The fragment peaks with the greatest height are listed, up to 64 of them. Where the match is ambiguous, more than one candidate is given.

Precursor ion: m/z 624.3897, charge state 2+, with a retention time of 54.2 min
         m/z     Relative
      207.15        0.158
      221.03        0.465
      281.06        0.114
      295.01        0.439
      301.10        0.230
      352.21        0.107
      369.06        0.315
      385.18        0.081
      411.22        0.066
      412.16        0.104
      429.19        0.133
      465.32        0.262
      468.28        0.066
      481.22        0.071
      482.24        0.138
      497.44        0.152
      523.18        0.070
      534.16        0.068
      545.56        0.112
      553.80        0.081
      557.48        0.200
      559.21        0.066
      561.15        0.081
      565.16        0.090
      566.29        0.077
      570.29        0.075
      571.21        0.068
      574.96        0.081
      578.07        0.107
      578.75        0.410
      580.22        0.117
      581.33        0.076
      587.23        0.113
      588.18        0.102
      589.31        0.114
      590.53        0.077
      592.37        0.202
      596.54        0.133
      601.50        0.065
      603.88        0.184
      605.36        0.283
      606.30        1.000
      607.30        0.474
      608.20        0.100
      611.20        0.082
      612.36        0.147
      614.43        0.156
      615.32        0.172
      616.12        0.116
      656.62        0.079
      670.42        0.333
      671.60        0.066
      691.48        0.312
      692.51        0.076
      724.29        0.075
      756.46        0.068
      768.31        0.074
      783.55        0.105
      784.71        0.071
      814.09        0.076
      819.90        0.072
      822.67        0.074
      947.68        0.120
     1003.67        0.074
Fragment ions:
y3	301.10
y4	429.19
y5	557.48
y6	670.42
y7	783.55
y10^2	553.80
b3	352.21
b4	465.32
b6	691.48
b8	947.68
y4-H2O	411.22
y4-NH3	412.16
b2-H2O	221.03
precursor-H2O^2	615.32
y6 isotope	671.60
b6 isotope	692.51
Proposed peptides:
1) (+27.99)-IPILLIQQPGK: fairly high
Chemical formula: C59H102N14O15 | Theoretical neutral mass: 1246.7649 Da | Share of listed intensity explained: 29% | Source protein: Ribonucleases P/MRP protein subunit POP1 (POP1, Q99575) | Location: 595-605 | Taxon: Homo sapiens | Stretches of unproven order: P2-I3, P9-K11

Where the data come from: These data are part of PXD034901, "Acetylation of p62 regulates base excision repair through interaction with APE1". This sample is of Homo sapiens origin. The study examines how acetylation of the autophagy adaptor p62 supports base excision repair through interaction with APE1. Proteins interacting with Flag-tagged acetylation-mimic p62 (K264Q) were purified from human cells and identified by LC-MS/MS. Sample details: material: cells; genotype: Flag-p62 K264Q (acetylation-mimic) expression; treatment: pull-down bait Flag-p62-K264Q; extract: Flag-M2 affinity purification. Proteins were cut into peptides with trypsin. The instrument was LTQ Orbitrap Elite, and the fragmentation method was CID. Fragment m/z values are accurate only to about 0.5.